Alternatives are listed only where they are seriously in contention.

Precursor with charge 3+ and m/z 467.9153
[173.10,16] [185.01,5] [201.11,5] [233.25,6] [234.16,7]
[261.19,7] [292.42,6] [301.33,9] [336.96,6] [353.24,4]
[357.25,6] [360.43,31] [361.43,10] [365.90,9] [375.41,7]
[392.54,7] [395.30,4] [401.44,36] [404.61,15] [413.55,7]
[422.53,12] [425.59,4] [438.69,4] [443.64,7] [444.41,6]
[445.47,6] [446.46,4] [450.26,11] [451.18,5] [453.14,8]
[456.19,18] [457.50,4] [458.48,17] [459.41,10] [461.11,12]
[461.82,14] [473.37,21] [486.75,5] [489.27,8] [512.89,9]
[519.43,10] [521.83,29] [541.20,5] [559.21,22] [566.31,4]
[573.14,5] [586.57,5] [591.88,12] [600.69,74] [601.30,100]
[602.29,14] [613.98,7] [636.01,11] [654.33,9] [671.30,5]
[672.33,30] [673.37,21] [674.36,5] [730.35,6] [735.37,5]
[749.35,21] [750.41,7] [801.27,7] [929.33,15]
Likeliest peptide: QTSIEIEQLNAR (99%)
Precursor mass error: -1.3 ppm; Matched intensity: 49%; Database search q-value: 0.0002; Protein: Myosin tail domain-containing protein (BEMITA_LOCUS10627, A0A9P0ADE7); Residues: 268-279; Taxon: Bemisia tabaci; Precursor neutral mass: 1400.724 Da
Fragment matches: {"301.33": "y5²⁺", "360.43": "y3", "361.43": "y3 13C", "365.90": "y6²⁺", "401.44": "b7²⁺", "422.53": "y7²⁺", "456.19": "y4-NH3 or b8-H2O²⁺", "473.37": "y4", "486.75": "y8²⁺", "512.89": "b9-H2O²⁺", "521.83": "b9²⁺", "541.20": "b5-H2O", "559.21": "b5", "601.30": "y5", "602.29": "y5 13C", "654.33": "b6-H2O", "672.33": "b6", "730.35": "y6", "801.27": "b7", "929.33": "b8"}

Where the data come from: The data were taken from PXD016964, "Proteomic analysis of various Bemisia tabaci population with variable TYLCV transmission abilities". Sample: Bemisia tabaci. Conditions of this sample: material: whole adult insects; medium: cotton seedlings. The proteins were cleaved with trypsin. The experiment used LTQ Orbitrap Velos as its mass spectrometer. Low-resolution MS/MS; allow 0.5 m/z on fragment masses.